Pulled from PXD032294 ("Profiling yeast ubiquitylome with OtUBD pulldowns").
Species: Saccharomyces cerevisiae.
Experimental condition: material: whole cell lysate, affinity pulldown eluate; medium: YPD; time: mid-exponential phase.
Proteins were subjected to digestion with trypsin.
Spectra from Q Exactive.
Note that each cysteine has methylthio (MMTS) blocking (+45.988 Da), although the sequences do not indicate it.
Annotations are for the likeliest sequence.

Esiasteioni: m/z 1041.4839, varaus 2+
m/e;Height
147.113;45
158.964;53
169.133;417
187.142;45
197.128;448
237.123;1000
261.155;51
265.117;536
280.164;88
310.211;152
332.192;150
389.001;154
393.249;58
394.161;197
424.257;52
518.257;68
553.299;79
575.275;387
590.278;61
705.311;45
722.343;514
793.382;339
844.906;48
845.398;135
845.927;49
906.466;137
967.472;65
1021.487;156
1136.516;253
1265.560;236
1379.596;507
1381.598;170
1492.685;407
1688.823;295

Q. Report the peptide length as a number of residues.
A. Residue count: 19.

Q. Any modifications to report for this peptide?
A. Modifications to report: none.

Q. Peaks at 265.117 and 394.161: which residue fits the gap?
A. The match is glutamate (E): gap 129.044, residue mass 129.043.

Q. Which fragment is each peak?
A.
mz,ion
147.113,y1
169.133,internal-PV-28
197.128,internal-PV
237.123,a2
261.155,y2
265.117,b2
310.211,internal-PVL
332.192,y3
394.161,b3
424.257,internal-PVLN
518.257,y5
553.299,internal-PVLNE
575.275,y6
590.278,b5
705.311,y7-17
722.343,y7
793.382,y8
844.906,y16^2+
906.466,y9
1021.487,y10
1136.516,y11
1265.560,y12
1379.596,y13
1492.685,y14
1688.823,y16

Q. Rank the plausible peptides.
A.
1) TYEPVLNEDDLAFGGEANK, 0.99

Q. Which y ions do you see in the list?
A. y1, y2, y3, y5, y6, y7, y8, y9, y10, y11, y12, y13, y14 and y16.